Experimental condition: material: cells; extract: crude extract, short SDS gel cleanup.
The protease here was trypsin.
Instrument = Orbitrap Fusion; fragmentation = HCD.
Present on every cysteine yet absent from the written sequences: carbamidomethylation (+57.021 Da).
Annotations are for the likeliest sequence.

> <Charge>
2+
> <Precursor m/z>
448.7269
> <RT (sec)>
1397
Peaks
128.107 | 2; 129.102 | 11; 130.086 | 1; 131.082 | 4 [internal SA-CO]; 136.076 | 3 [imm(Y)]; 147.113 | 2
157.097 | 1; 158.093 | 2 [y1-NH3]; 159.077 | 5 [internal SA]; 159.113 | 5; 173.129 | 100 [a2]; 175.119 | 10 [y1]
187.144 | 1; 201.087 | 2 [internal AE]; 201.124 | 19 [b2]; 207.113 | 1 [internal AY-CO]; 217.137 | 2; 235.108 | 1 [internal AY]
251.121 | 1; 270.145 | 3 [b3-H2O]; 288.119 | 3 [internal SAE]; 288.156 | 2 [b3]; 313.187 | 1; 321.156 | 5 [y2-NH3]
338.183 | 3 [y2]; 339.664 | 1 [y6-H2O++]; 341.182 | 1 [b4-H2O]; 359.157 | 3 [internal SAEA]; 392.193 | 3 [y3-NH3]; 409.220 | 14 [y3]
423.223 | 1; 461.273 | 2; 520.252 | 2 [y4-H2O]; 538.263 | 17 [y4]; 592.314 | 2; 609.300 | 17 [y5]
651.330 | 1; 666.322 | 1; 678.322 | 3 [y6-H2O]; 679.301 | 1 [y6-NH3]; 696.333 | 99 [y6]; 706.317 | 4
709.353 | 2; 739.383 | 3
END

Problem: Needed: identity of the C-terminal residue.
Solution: That is arginine (R).

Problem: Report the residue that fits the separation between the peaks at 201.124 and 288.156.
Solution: The gap equals 87.032 and corresponds to serine (S), which has a residue mass of 87.032.

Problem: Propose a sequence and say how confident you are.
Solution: SLSAEAYR
Reliability: near certain

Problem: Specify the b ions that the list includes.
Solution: b2 and b3.

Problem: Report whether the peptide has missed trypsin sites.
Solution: No.

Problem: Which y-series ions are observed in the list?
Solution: y1, y2, y3, y4, y5 and y6.

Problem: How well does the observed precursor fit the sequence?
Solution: The calculated m/z equals 448.7272; accordingly, the error equals -0.8 ppm.